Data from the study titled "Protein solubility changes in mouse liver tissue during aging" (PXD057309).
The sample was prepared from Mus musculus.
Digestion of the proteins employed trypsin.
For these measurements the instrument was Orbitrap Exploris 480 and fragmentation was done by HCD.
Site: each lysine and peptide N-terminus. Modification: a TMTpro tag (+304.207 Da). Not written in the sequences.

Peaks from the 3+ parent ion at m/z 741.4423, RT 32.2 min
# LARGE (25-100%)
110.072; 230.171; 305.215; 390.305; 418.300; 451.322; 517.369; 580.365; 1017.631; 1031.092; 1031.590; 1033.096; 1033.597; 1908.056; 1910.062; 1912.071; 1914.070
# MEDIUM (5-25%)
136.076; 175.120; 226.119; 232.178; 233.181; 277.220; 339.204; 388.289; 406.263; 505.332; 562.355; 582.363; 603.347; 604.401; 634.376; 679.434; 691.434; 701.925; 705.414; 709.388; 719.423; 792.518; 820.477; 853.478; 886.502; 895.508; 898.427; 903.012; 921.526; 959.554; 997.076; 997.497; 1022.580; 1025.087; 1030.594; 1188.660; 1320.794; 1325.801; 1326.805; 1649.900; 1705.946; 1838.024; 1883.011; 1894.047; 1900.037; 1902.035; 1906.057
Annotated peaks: 451.322 [y_1 +K], 580.365 [y_2 +E], 679.434 [y_3 +V], 792.518 [y_4 +L], 1017.631 [y_6 +PQ], 701.925 [y_9²⁺ +TQR], 1705.946 [y_12 +SSE], 853.478 [y_12²⁺], 903.012 [y_13²⁺ +V], 418.300 [b_1 +L], 517.369 [b_2 +V], 604.401 [b_3 +S], 691.434 [b_4 +S], 820.477 [b_5 +E], 921.526 [b_6 +T], 603.347 [b_8²⁺ +QR], 886.502 [b_13²⁺], 562.355 [y_2-H2O], 1188.660 [b_8-NH3], 390.305 [a_1], 339.204 [internal PQL], 305.215 [intact tag]
Possible peptides:
1. LVSSETQRPQLVEK: very strong, 99%
Theoretical neutral mass: 2221.2927 Da
Backbone bonds with an ion: 11 of 13
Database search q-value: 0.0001
Measured neutral mass: 2221.305 Da